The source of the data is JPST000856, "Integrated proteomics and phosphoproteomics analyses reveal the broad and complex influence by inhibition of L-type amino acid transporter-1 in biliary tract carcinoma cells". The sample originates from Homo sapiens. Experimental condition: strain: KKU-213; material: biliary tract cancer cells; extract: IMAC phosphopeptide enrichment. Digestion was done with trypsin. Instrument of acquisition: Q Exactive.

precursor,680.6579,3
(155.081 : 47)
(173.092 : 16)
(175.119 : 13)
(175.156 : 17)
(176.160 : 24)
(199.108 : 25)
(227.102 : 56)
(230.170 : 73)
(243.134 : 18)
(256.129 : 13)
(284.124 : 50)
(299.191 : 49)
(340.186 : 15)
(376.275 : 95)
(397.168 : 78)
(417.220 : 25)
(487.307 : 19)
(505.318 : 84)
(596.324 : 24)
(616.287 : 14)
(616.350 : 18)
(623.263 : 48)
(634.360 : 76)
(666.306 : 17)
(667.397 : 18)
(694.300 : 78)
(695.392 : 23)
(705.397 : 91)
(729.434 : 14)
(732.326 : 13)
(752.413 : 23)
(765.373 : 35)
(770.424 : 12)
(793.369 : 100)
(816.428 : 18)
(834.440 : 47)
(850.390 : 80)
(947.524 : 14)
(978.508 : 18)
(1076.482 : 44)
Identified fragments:
mz,ion
175.119,y1
230.170,whole tag
397.168,b1
417.220,y3
616.287,y10^2
732.326,y6
Interpretation: [+229.1629]-S[+79.9663]LALDIDRDAEDQNR (90%)
Modified residues: a TMT 6/10/11-plex tag on the N-terminus and phosphorylation on S1 | Backbone bonds with an ion: 5 of 14 | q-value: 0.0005 | Measured neutral mass: 2038.952 Da | Residues the ladder does not order: L2-D5, I6-D9, A10-D12, Q13-N14